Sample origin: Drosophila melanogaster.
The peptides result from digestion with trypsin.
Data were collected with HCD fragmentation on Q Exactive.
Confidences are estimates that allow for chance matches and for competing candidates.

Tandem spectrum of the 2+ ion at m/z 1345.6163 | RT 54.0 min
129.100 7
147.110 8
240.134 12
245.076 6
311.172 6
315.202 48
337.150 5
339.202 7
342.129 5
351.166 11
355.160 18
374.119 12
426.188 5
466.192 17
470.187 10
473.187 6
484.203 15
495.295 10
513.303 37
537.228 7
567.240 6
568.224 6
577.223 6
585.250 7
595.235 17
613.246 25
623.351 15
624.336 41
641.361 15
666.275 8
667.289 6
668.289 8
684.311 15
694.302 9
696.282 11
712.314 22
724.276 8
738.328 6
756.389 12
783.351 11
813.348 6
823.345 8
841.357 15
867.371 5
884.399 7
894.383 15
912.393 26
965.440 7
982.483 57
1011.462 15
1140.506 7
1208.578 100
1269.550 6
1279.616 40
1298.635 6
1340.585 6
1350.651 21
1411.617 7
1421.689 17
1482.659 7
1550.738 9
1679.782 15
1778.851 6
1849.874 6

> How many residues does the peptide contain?
25 residues long.

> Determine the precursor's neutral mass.
In daltons, 2689.218, from (m/z − 1.00728) × 2.

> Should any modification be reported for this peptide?
Yes. Modification entry: cyclisation to pyroglutamate on the N-terminus.

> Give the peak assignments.
147.11 -> y1 +K, 315.20 -> y3 +PA, 513.30 -> y5 +PT, 641.36 -> y6 +Q, 756.39 -> y7 +D, 982.48 -> y9 +PE, 1208.58 -> y11 +PE, 1279.62 -> y12 +A, 1350.65 -> y13 +A, 1421.69 -> y14 +A, 1550.74 -> y15 +E, 1679.78 -> y16 +E, 1778.85 -> y17 +V, 1849.87 -> y18 +A, 240.13 -> b2 +(-17.03)-QK, 355.16 -> b3 +D, 484.20 -> b4 +E, 613.25 -> b5 +E, 712.31 -> b6 +V, 841.36 -> b7 +E, 912.39 -> b8 +A, 1011.46 -> b9 +V, 1140.51 -> b10 +E, 1269.55 -> b11 +E, 1340.59 -> b12 +A, 1411.62 -> b13 +A, 1482.66 -> b14 +A, 495.30 -> y5-H2O, 623.35 -> y6-H2O, 624.34 -> y6-NH3, 337.15 -> b3-H2O, 466.19 -> b4-H2O, 595.24 -> b5-H2O, 694.30 -> b6-H2O, 823.35 -> b7-H2O, 894.38 -> b8-H2O, 585.25 -> a5, 884.40 -> a8, 245.08 -> int DE, 311.17 -> int AAAP, 342.13 -> int PED, 374.12 -> int DEE, 470.19 -> int PEDQ, 473.19 -> int DEEV, 567.24 -> int PEDQP, 568.22 -> int PEPED, 668.29 -> int PEDQPT, 696.28 -> int PEPEDQ

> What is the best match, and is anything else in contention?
{"(-17.03)-QKDEEVEAVEEAAAPEPEDQPTPAK": "very high"}

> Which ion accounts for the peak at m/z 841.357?
Ion: b7. m/z: 841.357. Corresponds to the first 7 residues (QKDEEVE), charge 1+.

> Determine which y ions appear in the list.
y1, y3, y5, y6, y7, y9, y11, y12, y13, y14, y15, y16, y17 and y18.

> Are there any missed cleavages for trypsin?
It contains 1, located after K2.

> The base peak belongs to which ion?
m/z 1208.578: y11, the last 11 residues (PEPEDQPTPAK), charge 1+.